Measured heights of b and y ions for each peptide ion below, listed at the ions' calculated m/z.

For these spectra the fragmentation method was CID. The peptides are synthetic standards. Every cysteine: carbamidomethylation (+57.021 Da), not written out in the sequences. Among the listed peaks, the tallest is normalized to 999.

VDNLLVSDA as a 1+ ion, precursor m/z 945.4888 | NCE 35
- 329.1456,10 [b3+]
- 391.1823,10 [y4+]
- 442.2296,60 [b4+]
- 504.2664,70 [y5+]
- 555.3137,639 [b5+]
- 617.3505,30 [y6+]
- 654.3821,999 [b6+]
- 731.3934,40 [y7+]
- 741.4141,190 [b7+]
- 856.4411,809 [b8+]

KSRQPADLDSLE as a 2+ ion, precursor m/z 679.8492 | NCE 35
- 261.1445,40 [y2+]
- 334.6956,10 [b6++]
- 348.1765,30 [y3+]
- 372.2354,40 [b3+]
- 392.2090,50 [b7++]
- 448.7511,70 [b8++]
- 463.2035,20 [y4+]
- 500.2939,110 [b4+]
- 506.2645,529 [b9++]
- 549.7805,240 [b10++]
- 576.2875,140 [y5+]
- 597.3467,430 [b5+]
- 606.3226,999 [b11++]
- 615.8017,50 [y11++]
- 668.3839,110 [b6+]
- 783.4108,549 [b7+]
- 859.4044,100 [y8+]
- 896.4948,140 [b8+]
- 987.4630,20 [y9+]
- 1011.5218,200 [b9+]
- 1098.5538,50 [b10+]
- 1143.5641,30 [y10+]
- 1211.6378,20 [b11+]
- 1230.5961,140 [y11+]

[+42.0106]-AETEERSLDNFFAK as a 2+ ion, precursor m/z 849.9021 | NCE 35
- 344.1452,20 [b3+]
- 365.2183,140 [y3+]
- 471.2400,20 [y8++]
- 473.1878,20 [b4+]
- 479.7274,20 [b8++]
- 512.2867,60 [y4+]
- 537.2409,10 [b9++]
- 549.2905,70 [y9++]
- 594.2624,10 [b10++]
- 602.2304,20 [b5+]
- 613.8118,170 [y10++]
- 626.3297,639 [y5+]
- 667.7966,260 [b11++]
- 678.3331,20 [y11++]
- 728.8570,210 [y12++]
- 741.3566,80 [y6+]
- 758.3315,90 [b6+]
- 776.8494,10 [b13++]
- 793.3783,50 [y13++]
- 941.4727,80 [y8+]
- 958.4476,100 [b8+]
- 1073.4746,999 [b9+]
- 1097.5739,20 [y9+]
- 1187.5175,300 [b10+]
- 1226.6165,20 [y10+]
- 1334.5859,290 [b11+]
- 1355.6591,20 [y11+]
- 1456.7067,20 [y12+]
- 1481.6543,200 [b12+]
- 1552.6914,180 [b13+]

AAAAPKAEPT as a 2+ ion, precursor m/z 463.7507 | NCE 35
- 143.0815,70 [b2+]
- 214.1186,230 [b3+]
- 217.1183,370 [y2+]
- 285.1557,460 [b4+]
- 321.6765,50 [y6++]
- 346.1609,20 [y3+]
- 357.1951,10 [y7++]
- 392.7136,160 [y8++]
- 404.2216,130 [b9++]
- 428.2322,30 [y9++]
- 581.3406,60 [b7+]
- 642.3457,999 [y6+]
- 710.3832,539 [b8+]
- 713.3828,140 [y7+]
- 784.4199,270 [y8+]

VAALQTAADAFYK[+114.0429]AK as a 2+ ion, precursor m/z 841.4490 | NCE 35
- 242.1499,50 [b3+]
- 355.2340,100 [b4+]
- 460.2878,260 [y3+]
- 483.2926,130 [b5+]
- 514.2640,10 [y8++]
- 549.7825,30 [y9++]
- 584.3402,130 [b6+]
- 600.3064,50 [y10++]
- 623.3511,490 [y4+]
- 655.3774,320 [b7+]
- 664.3357,80 [y11++]
- 720.8777,270 [y12++]
- 726.4145,130 [b8+]
- 732.8777,30 [b13++]
- 756.3963,440 [y13++]
- 768.3963,60 [b14++]
- 770.4196,430 [y5+]
- 791.9149,100 [y14++]
- 912.4785,90 [b10+]
- 956.4836,759 [y7+]
- 1027.5208,999 [y8+]
- 1059.5470,110 [b11+]
- 1098.5579,729 [y9+]
- 1199.6055,939 [y10+]
- 1222.6102,50 [b12+]
- 1327.6641,390 [y11+]
- 1440.7482,20 [y12+]
- 1464.7482,110 [b13+]
- 1535.7853,70 [b14+]

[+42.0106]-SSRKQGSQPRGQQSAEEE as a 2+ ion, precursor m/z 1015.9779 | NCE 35
- 373.1830,60 [b3+]
- 477.1827,10 [y4+]
- 501.2780,80 [b4+]
- 564.2148,20 [y5+]
- 565.7573,10 [y10++]
- 577.8049,30 [b10++]
- 606.3156,40 [b11++]
- 629.3365,60 [b5+]
- 670.3449,80 [b12++]
- 686.3580,40 [b6+]
- 692.2733,20 [y6+]
- 734.3742,70 [b13++]
- 765.8426,10 [y14++]
- 773.3900,60 [b7+]
- 777.8902,20 [b14++]
- 813.4088,50 [b15++]
- 820.3319,30 [y7+]
- 829.8901,30 [y15++]
- 877.3534,20 [y8+]
- 877.9301,829 [b16++]
- 901.4486,280 [b8+]
- 907.9406,60 [y16++]
- 942.4514,599 [b17++]
- 951.4567,999 [y17++]
- 998.5014,360 [b9+]
- 1033.4545,20 [y9+]
- 1130.5072,290 [y10+]
- 1154.6025,70 [b10+]
- 1211.6239,30 [b11+]
- 1258.5658,20 [y11+]
- 1345.5979,50 [y12+]
- 1402.6194,190 [y13+]
- 1530.6779,50 [y14+]
- 1658.7728,110 [y15+]

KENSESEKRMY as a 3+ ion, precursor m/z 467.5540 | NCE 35
- 299.1625,120 [y4++]
- 338.1508,40 [b6++]
- 363.6838,40 [y5++]
- 407.1998,919 [y6++]
- 459.2198,80 [b4+]
- 515.2371,80 [y8++]
- 572.2586,360 [y9++]
- 588.2624,80 [b5+]
- 597.3177,80 [y4+]
- 636.7799,999 [y10++]

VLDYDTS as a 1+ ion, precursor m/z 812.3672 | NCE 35
- 322.1245,20 [y3+]
- 328.1867,190 [b3+]
- 485.1878,40 [y4+]
- 491.2500,180 [b4+]
- 600.2148,120 [y5+]
- 606.2770,759 [b5+]
- 707.3246,999 [b6+]
- 713.2988,20 [y6+]